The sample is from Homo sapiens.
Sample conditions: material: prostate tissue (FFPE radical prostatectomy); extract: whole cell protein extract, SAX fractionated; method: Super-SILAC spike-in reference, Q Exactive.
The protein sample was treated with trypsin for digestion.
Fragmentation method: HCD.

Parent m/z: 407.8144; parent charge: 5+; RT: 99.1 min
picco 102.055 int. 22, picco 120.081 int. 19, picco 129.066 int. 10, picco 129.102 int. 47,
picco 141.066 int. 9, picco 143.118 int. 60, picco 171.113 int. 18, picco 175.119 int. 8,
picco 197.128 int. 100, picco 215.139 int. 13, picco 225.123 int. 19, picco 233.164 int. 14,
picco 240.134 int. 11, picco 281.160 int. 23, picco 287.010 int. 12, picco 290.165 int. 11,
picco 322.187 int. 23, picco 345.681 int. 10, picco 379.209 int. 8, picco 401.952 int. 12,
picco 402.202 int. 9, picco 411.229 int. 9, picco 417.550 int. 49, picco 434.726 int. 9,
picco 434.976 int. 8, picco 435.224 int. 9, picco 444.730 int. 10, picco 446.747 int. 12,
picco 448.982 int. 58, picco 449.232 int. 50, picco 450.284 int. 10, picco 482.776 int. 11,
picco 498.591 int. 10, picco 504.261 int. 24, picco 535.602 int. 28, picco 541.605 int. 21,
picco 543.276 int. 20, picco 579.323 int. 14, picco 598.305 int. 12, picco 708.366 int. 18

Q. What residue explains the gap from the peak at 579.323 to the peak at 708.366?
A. A difference of 129.043 is observed; it matches glutamate (E), residue mass 129.043.

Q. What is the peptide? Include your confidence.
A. ELGLEKDDKDAIEEKFR
Assignment confidence: very high, 99%

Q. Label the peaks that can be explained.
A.
102.055  a1
120.081  immonium F
175.119  y1
215.139  a2
225.123  b2-18
281.160  y4-18^2+
290.165  y4^2+
322.187  y2
345.681  y5-18^2+
379.209  y9^3+
411.229  y6^2+
417.550  y10^3+
446.747  y7^2+
450.284  y3
498.591  y12^3+
504.261  y8^2+
541.605  y13^3+
579.323  y4
598.305  y15^3+
708.366  y5

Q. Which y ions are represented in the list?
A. y1, y2, y3, y4, y5, y6, y7, y8, y9, y10, y12, y13 and y15.

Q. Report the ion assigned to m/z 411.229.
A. The annotation at m/z 411.229 is y6^2+, which stands for the last 6 residues (IEEKFR), charge 2+.

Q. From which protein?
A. Lon protease homolog, mitochondrial (LONP1, P36776), residues 406 to 422.

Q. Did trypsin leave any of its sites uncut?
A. n = 3; after K6, K9 and K15.